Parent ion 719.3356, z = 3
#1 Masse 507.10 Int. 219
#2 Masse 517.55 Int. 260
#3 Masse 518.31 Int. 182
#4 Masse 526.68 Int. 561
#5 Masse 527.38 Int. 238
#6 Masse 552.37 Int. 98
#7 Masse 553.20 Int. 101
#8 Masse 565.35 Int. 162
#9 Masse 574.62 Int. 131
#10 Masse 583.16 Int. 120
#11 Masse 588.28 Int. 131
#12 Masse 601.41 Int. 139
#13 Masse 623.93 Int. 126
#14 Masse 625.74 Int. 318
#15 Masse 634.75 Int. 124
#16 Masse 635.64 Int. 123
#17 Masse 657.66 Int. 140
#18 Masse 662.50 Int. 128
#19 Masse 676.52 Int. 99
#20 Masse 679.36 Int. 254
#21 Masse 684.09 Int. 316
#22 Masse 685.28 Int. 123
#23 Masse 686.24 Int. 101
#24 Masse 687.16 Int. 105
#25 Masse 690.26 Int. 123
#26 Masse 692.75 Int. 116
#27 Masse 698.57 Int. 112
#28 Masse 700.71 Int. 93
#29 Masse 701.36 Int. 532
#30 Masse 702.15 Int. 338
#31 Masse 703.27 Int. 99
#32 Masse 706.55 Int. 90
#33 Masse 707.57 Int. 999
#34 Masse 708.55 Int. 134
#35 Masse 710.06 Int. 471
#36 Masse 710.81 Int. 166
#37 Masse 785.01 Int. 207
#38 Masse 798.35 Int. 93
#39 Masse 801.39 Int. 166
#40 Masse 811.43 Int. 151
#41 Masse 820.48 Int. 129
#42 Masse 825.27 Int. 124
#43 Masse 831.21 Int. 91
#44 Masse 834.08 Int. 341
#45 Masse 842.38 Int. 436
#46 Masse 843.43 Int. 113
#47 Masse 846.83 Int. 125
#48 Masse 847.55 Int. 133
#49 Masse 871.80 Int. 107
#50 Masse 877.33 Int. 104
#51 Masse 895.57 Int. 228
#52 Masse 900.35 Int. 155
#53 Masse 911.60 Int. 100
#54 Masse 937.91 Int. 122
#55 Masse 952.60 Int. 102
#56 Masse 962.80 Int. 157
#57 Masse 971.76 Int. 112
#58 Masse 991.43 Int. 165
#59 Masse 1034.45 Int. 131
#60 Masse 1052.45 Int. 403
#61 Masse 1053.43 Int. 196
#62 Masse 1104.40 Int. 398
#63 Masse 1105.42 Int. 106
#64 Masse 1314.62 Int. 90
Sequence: VNSSEANEC[+57.0215]LPIYNTTTSR (firm)
Chemical formula: C88H142N26O35S
Matched intensity: 30%
Assignments:
#1 Masse 507.10 Int. 219 (?)
#2 Masse 517.55 Int. 260 (?)
#3 Masse 518.31 Int. 182 (?)
#4 Masse 526.68 Int. 561 (y_9 2+)
#5 Masse 527.38 Int. 238 (?)
#6 Masse 552.37 Int. 98 (?)
#7 Masse 553.20 Int. 101 (?)
#8 Masse 565.35 Int. 162 (y_5)
#9 Masse 574.62 Int. 131 (?)
#10 Masse 583.16 Int. 120 (?)
#11 Masse 588.28 Int. 131 (b_6)
#12 Masse 601.41 Int. 139 (b_11 2+)
#13 Masse 623.93 Int. 126 (?)
#14 Masse 625.74 Int. 318 (?)
#15 Masse 634.75 Int. 124 (?)
#16 Masse 635.64 Int. 123 (?)
#17 Masse 657.66 Int. 140 (?)
#18 Masse 662.50 Int. 128 (?)
#19 Masse 676.52 Int. 99 (?)
#20 Masse 679.36 Int. 254 (y_6)
#21 Masse 684.09 Int. 316 (?)
#22 Masse 685.28 Int. 123 (?)
#23 Masse 686.24 Int. 101 (?)
#24 Masse 687.16 Int. 105 (?)
#25 Masse 690.26 Int. 123 (?)
#26 Masse 692.75 Int. 116 (?)
#27 Masse 698.57 Int. 112 (?)
#28 Masse 700.71 Int. 93 (?)
#29 Masse 701.36 Int. 532 (?)
#30 Masse 702.15 Int. 338 (?)
#31 Masse 703.27 Int. 99 (?)
#32 Masse 706.55 Int. 90 (?)
#33 Masse 707.57 Int. 999 (?)
#34 Masse 708.55 Int. 134 (?)
#35 Masse 710.06 Int. 471 (?)
#36 Masse 710.81 Int. 166 (?)
#37 Masse 785.01 Int. 207 (y_13 2+)
#38 Masse 798.35 Int. 93 (?)
#39 Masse 801.39 Int. 166 (?)
#40 Masse 811.43 Int. 151 (?)
#41 Masse 820.48 Int. 129 (y_14 2+)
#42 Masse 825.27 Int. 124 (?)
#43 Masse 831.21 Int. 91 (b_8)
#44 Masse 834.08 Int. 341 (?)
#45 Masse 842.38 Int. 436 (y_7)
#46 Masse 843.43 Int. 113 (y_7 13C)
#47 Masse 846.83 Int. 125 (b_15 2+)
#48 Masse 847.55 Int. 133 (?)
#49 Masse 871.80 Int. 107 (?)
#50 Masse 877.33 Int. 104 (?)
#51 Masse 895.57 Int. 228 (?)
#52 Masse 900.35 Int. 155 (?)
#53 Masse 911.60 Int. 100 (?)
#54 Masse 937.91 Int. 122 (?)
#55 Masse 952.60 Int. 102 (?)
#56 Masse 962.80 Int. 157 (?)
#57 Masse 971.76 Int. 112 (?)
#58 Masse 991.43 Int. 165 (b_9 or b_18 2+)
#59 Masse 1034.45 Int. 131 (?)
#60 Masse 1052.45 Int. 403 (y_9)
#61 Masse 1053.43 Int. 196 (y_9 13C)
#62 Masse 1104.40 Int. 398 (b_10)
#63 Masse 1105.42 Int. 106 (b_10 13C)
#64 Masse 1314.62 Int. 90 (b_12)

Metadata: In terms of species, the sample is from Magallana gigas. Sample details: material: gill mitochondria; extract: phosphoprotein-enriched mitochondrial proteins. Peptides were generated by digestion with trypsin. Fragment tolerance: 0.5 m/z.